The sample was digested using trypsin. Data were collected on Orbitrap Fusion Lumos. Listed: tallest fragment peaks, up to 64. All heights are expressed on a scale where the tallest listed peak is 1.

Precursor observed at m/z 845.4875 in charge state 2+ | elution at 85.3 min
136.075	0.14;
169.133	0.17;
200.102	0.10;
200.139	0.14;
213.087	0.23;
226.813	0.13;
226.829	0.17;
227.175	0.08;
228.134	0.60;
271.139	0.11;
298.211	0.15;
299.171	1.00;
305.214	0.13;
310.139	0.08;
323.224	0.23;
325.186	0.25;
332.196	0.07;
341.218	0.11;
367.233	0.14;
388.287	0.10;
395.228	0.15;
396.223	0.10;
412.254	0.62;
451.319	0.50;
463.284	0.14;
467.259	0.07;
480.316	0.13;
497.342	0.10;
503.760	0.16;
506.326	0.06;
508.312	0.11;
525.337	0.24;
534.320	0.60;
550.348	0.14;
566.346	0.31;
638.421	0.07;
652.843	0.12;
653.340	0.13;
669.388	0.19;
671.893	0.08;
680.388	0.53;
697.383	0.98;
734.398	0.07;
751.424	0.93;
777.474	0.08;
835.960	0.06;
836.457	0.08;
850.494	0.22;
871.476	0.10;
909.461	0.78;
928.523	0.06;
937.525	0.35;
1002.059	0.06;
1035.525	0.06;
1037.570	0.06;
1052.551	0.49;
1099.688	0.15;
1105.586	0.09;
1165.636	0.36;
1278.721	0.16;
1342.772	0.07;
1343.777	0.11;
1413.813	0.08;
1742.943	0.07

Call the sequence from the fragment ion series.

Precursor m/z = 845.4875, charge = 2+, neutral mass = 1688.960 Da.

y series, C-terminal residue first, counted from water plus a proton (19.018):
y1 451.319: +432.301 = K(+304.21)
y2 566.346: +115.027 = D
y3 680.388: +114.042 = N
y4 751.424: +71.036 = A
y5 850.494: +99.070 = V
y6 937.525: +87.031 = S
y7 1052.551: +115.026 = D
y8 1165.636: +113.085 = L/I
y9 1278.721: +113.085 = L/I
Subtract the last y ion from the whole peptide (MH+): 411.25 = a stretch that the mass alone does not identify

Series: b; read from: N-terminus; start: a proton (1.007):
b2 228.134: +227.127 = possibly A + R, or L/I + N, or Q + V (order not shown)
b3 299.171: +71.037 = A
b4 412.254: +113.083 = L/I
b5 525.337: +113.083 = L/I
b6 638.421: +113.084 = L/I

Reading, N- to C-terminus: [227.127 Da]ALLLDSVANDK[TMTpro] (unresolved stretches are given as masses). Mass does not tell L from I, so L stands for either.

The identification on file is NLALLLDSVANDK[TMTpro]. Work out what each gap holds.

227.127 = NL (calculated 227.127)
Peptide mass: 1688.963 Da (calculated).

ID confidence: near certain
Ion assignments:
451.32,y1
566.35,y2
680.39,y3
751.42,y4
850.49,y5
937.53,y6
1052.55,y7
1165.64,y8
1278.72,y9
228.13,b2
299.17,b3
412.25,b4
525.34,b5
638.42,b6
734.40,y4-NH3
1035.53,y7-NH3
395.23,b4-NH3
508.31,b5-NH3
200.14,a2
497.34,a5
227.18,int LL
298.21,int LAL
305.21,whole tag